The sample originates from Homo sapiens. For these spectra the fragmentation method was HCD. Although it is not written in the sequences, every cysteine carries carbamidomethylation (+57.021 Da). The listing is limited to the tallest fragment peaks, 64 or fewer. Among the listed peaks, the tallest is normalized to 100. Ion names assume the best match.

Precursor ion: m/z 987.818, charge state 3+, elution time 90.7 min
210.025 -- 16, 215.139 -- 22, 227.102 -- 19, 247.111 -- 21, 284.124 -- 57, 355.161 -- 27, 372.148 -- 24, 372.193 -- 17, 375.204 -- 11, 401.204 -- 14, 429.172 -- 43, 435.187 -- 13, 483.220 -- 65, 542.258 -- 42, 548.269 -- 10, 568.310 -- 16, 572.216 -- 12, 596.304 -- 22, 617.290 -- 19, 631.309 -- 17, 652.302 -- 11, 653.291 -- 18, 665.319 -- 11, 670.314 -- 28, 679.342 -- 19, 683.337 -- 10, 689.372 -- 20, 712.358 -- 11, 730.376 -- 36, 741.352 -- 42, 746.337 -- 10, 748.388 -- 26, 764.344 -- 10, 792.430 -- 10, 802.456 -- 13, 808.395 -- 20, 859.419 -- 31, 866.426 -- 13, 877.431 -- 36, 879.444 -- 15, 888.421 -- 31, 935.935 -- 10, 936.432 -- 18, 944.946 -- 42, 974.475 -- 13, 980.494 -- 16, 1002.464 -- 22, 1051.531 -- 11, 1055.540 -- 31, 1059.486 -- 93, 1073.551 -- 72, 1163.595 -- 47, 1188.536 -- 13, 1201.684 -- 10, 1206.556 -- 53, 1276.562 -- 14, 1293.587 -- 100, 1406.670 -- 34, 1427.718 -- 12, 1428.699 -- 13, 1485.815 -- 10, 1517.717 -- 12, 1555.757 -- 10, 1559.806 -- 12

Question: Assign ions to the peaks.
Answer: y3 at 372.148, y4 at 429.172, y5 at 542.258, y6 at 670.314, y7 at 741.352, y8 at 888.421, y9 at 1002.464, y10 at 1059.486, y11 at 1206.556, y12 at 1293.587, y13 at 1406.670, y18²⁺ at 944.946, b2 at 215.139, b4 at 401.204, b5 at 548.269, b7 at 748.388, b8 at 877.431, b9 at 974.475, b10 at 1073.551, b14 at 1427.718, b15 at 1555.757, b27²⁺ at 1428.699, y6-H2O at 652.302, y6-NH3 at 653.291, y11-H2O at 1188.536, y12-NH3 at 1276.562, y18-H2O²⁺ at 935.935, y18-NH3²⁺ at 936.432, b6-H2O at 631.309, b7-H2O at 730.376, b8-H2O at 859.419, b10-H2O at 1055.540, internal-EP at 227.102, internal-PEG at 284.124, internal-PEGA at 355.161, internal-TGEF at 435.187, internal-PEGAQ at 483.220, internal-PEGAQL at 596.304

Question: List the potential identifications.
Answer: LTGEFTVEPVPEGAQLSFGNFAQLGHES
ID confidence: very high

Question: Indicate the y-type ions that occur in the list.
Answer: y3, y4, y5, y6, y7, y8, y9, y10, y11, y12, y13 and y18.

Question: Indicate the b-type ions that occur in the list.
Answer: b2, b4, b5, b7, b8, b9, b10, b14, b15 and b27.